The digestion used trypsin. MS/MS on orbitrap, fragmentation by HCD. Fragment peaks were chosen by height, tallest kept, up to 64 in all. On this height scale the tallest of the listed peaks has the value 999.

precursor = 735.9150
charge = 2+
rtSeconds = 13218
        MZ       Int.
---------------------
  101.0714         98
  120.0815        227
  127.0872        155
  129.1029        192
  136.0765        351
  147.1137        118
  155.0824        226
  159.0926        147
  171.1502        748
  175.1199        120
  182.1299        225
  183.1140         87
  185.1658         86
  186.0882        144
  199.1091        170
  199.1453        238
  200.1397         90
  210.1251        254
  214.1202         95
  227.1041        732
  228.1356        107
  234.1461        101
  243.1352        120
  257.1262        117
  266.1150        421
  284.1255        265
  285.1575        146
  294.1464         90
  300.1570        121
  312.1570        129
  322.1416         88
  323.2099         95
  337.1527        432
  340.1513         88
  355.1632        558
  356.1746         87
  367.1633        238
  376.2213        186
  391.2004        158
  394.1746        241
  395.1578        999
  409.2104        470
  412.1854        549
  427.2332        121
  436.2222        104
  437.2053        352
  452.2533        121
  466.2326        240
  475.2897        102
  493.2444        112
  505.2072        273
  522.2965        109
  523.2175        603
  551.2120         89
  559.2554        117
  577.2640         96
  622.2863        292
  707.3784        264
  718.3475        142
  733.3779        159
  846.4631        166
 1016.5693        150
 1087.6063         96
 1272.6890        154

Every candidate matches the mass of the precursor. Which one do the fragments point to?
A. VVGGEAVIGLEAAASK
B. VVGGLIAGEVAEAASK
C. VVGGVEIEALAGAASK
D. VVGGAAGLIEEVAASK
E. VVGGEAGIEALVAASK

Choice D (VVGGAAGLIEEVAASK).

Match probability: 99%
Fragment matches:
| m/z | ion |
|---|---|
| 171.1502 | a2 |
| 199.1453 | b2 |
| 129.1029 | y1-H2O |
| 376.2213 | y4 |
| 846.4631 | y8 |
| 733.3779 | y7 |
| 1272.6890 | y14 |
| 1016.5693 | y10 |
| 147.1137 | y1 |
| 475.2897 | y5 |
| 234.1461 | y2 |
| 1087.6063 | y11 |